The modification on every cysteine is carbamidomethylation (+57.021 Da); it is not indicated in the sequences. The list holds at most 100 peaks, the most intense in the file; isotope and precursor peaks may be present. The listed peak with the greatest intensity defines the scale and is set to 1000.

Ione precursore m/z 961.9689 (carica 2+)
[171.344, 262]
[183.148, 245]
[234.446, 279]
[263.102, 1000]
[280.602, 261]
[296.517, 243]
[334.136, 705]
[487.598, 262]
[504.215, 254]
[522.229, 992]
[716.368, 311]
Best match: DFAIDPTGNYLLVGHQY
Certainty: good, 90%
Competing matches: none in contention
Modifications: none | Elemental formula: C89H127N21O27 | Calculated monoisotopic mass: 1921.9210 Da | Precursor error: +1.2 ppm | Explained intensity: 47% | Cleavages seen: 4 of 16 | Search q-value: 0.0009
Identified fragments:
263.102,b2
334.136,b3
504.215,y4
716.368,y6

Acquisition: The origin of the sample is Flavobacterium johnsoniae. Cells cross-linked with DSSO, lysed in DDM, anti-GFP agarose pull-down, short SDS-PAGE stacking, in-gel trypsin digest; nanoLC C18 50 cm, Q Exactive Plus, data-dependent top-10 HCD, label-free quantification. Sample details: strain: CJ1827 (streptomycin-resistant derivative of ATCC 17061); material: cell lysate; medium: Casitone Yeast Extract (CYE); extract: anti-GFP co-immunoprecipitation after DSSO cross-linking. Enzymatic digestion was performed using trypsin. The instrument in this experiment was Q Exactive Plus. Multiply charged fragments may be listed at their singly charged m/z, since the data were charge-deconvoluted.